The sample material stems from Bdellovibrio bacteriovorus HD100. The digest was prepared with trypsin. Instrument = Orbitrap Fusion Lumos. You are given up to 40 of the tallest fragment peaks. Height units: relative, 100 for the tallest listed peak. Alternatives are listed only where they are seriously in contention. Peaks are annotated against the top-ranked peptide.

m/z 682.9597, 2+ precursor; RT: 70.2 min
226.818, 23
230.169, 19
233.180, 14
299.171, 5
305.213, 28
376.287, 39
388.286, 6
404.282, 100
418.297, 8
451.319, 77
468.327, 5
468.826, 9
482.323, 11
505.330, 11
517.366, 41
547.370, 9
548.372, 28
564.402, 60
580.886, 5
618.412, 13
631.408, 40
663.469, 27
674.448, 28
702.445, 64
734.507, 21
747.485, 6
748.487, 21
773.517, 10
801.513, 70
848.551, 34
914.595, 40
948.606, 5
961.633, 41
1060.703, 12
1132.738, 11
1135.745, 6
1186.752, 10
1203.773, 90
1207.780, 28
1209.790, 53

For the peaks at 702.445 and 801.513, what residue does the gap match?
The gap equals 99.068 and corresponds to valine (V), which has a residue mass of 99.068.

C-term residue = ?
Lysine [K].

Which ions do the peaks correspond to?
{"y1": 451.32, "y2": 564.40, "y3": 663.47, "y4": 734.51, "y5": 848.55, "y6": 961.63, "b1": 404.28, "b2": 517.37, "b3": 631.41, "b4": 702.45, "b5": 801.51, "b6": 914.60, "a1": 376.29, "a5": 773.52, "p-17^2": 674.45, "internal-INA": 299.17, "whole tag": 305.21}

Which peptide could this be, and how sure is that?
(+304.21)-VINAVIK(+304.21)
Certainty: 99%

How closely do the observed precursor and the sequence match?
By calculation the m/z is 682.9597, which means an error of 0.0 ppm.

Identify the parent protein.
Putative transcriptional regulator (Bd3101, Q6MIQ0), residues 160 to 166.

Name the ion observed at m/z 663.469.
The peak at m/z 663.469 belongs to y3, i.e. the last 3 residues (VIK), charge 1+.